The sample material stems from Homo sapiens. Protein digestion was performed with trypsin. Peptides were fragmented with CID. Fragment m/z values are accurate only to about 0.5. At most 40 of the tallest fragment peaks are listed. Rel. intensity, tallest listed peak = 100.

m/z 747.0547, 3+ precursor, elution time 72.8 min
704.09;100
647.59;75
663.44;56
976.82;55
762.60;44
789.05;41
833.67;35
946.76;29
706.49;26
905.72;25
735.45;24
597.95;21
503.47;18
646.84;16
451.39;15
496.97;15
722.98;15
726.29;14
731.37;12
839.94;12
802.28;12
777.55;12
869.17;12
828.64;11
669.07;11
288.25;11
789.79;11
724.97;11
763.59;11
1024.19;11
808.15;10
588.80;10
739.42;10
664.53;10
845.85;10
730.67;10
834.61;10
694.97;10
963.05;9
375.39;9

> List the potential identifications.
(tmtpro)-GNMVAQSSDVIAVC(cam)QSLR (confidence 99%)

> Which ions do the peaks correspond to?
b_11++ = 704.09; b_10++ = 647.59; y_5 = 663.44; b_16++ = 976.82; y_6 = 762.60; b_13++ = 789.05; y_7 = 833.67; y_8 = 946.76; b_4 = 706.49; b_6 = 905.72; b_9++ = 597.95; y_4 = 503.47; b_5 = 777.55; b_14++ = 869.17; y_2 = 288.25; y_6 iso1 = 763.59; b_17-H2O++ = 1024.19; b_12++ = 739.42; y_5 iso1 = 664.53; b_12-H2O++ = 730.67; y_7 iso1 = 834.61; y_3 = 375.39

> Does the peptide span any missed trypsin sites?
The peptide contains none.